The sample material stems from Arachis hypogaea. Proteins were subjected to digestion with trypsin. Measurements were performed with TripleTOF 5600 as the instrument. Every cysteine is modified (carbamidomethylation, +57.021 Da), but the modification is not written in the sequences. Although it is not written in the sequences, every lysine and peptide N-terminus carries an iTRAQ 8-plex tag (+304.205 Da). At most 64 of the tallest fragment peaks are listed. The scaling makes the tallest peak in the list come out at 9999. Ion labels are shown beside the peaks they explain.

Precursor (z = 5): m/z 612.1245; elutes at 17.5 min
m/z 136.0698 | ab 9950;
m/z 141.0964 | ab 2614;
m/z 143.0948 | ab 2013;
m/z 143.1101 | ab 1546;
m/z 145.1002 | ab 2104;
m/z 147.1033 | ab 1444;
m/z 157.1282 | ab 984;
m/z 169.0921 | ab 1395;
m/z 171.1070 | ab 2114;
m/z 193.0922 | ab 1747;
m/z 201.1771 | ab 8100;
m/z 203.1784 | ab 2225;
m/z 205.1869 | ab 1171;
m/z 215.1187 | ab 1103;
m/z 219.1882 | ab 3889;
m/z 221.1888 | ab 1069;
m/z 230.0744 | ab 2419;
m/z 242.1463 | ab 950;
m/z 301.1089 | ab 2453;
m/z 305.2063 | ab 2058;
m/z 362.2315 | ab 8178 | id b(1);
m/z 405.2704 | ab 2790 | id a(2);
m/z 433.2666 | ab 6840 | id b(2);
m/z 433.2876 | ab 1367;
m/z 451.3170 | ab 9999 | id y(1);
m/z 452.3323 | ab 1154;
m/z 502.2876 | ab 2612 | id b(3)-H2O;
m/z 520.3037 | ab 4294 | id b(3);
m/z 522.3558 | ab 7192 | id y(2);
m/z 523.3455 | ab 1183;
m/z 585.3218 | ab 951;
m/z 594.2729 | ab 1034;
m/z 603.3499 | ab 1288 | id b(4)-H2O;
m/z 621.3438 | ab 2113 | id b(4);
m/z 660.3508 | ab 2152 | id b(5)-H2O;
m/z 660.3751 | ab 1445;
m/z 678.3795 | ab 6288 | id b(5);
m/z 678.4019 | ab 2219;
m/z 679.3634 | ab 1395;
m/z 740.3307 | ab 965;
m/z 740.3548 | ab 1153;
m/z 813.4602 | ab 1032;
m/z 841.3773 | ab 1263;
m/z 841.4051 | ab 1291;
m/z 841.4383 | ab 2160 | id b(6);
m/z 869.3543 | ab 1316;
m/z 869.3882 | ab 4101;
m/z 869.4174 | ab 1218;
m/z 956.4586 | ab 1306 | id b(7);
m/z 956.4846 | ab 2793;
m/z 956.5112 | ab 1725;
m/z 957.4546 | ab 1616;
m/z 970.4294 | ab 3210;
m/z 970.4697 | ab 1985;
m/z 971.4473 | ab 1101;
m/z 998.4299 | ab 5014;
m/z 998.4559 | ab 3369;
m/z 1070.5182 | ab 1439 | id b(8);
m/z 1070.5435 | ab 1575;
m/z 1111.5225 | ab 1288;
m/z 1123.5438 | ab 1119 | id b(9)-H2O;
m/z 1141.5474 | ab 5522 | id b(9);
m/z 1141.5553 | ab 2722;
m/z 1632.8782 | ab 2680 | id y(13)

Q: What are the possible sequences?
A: GASTGYDNAVALPAGGRGDEEELAK
Estimated probability: 99%

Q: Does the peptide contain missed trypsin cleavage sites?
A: It contains 1, located after R17.

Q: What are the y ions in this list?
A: y1, y2 and y13.

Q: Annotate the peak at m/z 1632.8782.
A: Identity of m/z 1632.8782: y(13) - the last 13 residues (PAGGRGDEEELAK), charge 1+.

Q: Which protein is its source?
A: 33 kDa subunit of oxygen evolving system of photosystem II (Ahy_A07g031238, A0A445C3D7), residues 451 to 475; number of other genes with the same peptide: 3.